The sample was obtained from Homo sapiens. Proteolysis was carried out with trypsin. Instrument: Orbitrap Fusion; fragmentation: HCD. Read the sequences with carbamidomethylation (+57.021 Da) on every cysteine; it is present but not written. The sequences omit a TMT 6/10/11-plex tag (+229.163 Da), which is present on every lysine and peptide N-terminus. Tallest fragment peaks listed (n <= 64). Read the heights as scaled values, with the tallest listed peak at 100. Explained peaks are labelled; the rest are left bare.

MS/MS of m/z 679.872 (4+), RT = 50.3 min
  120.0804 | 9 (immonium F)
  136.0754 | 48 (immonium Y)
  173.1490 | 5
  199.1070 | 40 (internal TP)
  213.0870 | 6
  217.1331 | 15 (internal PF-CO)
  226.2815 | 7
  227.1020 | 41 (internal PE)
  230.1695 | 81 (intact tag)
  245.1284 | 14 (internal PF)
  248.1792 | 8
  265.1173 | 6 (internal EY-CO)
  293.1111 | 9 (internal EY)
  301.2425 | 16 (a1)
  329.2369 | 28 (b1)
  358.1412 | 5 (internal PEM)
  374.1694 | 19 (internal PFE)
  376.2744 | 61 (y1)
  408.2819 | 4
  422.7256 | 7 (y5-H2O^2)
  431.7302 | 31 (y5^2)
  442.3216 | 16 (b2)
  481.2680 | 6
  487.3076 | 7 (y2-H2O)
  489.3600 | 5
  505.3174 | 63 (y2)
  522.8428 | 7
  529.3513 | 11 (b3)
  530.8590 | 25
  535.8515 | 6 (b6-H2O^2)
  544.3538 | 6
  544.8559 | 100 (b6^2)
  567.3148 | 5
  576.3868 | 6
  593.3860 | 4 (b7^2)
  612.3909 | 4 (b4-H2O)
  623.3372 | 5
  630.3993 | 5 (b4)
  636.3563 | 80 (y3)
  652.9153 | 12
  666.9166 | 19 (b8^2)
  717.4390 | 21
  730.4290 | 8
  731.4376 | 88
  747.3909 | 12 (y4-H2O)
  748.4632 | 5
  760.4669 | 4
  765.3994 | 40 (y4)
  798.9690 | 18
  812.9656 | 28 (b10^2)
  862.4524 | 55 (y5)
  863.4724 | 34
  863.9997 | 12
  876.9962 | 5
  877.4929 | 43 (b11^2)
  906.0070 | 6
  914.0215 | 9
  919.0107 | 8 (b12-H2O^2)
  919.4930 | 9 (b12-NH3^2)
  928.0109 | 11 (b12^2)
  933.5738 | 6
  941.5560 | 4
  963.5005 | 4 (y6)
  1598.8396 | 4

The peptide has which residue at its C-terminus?
Lysine, i.e. K.

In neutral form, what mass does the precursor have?
M = (m/z − 1.00728) × 4 = 2715.459 Da.

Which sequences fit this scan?
VLSTTKPFEYETPEMEK, probability 99%

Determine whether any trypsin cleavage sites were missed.
Missed sites: 0.

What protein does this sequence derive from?
Gamma-interferon-inducible protein 16 (IFI16, Q16666), residues 209 to 225.

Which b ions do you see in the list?
b1, b2, b3, b4, b6, b7, b8, b10, b11 and b12.